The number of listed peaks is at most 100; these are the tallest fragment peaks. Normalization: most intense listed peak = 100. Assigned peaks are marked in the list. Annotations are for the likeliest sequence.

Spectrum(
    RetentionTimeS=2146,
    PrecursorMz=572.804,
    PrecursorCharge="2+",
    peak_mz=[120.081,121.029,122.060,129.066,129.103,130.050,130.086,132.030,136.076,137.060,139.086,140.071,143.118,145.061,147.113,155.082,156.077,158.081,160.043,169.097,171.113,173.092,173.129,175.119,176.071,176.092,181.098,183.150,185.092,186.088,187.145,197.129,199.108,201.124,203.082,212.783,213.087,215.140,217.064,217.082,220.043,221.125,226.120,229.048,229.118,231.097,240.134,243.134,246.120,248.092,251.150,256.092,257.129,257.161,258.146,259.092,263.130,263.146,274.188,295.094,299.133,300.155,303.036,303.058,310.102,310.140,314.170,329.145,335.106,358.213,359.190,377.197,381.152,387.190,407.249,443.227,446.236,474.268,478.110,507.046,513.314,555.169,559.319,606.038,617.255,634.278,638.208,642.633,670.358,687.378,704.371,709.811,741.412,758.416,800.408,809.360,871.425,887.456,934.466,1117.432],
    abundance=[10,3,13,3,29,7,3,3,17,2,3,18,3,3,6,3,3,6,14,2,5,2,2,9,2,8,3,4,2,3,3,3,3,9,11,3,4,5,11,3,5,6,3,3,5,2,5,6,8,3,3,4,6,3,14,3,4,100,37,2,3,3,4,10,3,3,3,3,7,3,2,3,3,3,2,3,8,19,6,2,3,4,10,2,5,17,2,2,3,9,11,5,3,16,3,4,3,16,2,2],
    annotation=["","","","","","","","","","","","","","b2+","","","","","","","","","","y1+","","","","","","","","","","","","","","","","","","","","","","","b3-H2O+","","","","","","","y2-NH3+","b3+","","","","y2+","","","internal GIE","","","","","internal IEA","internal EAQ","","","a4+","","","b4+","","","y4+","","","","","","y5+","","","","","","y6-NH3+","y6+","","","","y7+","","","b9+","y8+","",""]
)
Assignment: SGIEAQLGDVR 0.99
Formula: C47H81N15O18; Calculated monoisotopic mass: 1143.5884 Da; Backbone bonds with an ion: 8 of 10; Protein match: Keratin, type I cytoskeletal 19 (KRT19, P08727); Position in protein: 343-353; Species: Homo sapiens; Neutral mass: 1143.593 Da; Residues whose order the peaks leave open: S1-G2, G8-D9

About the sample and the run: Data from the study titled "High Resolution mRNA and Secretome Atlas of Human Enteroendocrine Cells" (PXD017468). The sample material stems from Homo sapiens. The sample: material: organoid conditioned medium; treatment: forskolin; dose: 10 µM; time: 24 h secretion after 5 days differentiation; extract: 10 kDa filtrate, endogenous peptides. The digesting enzyme was trypsin. The fragmentation method was HCD, and the measurements were made on Q Exactive HF.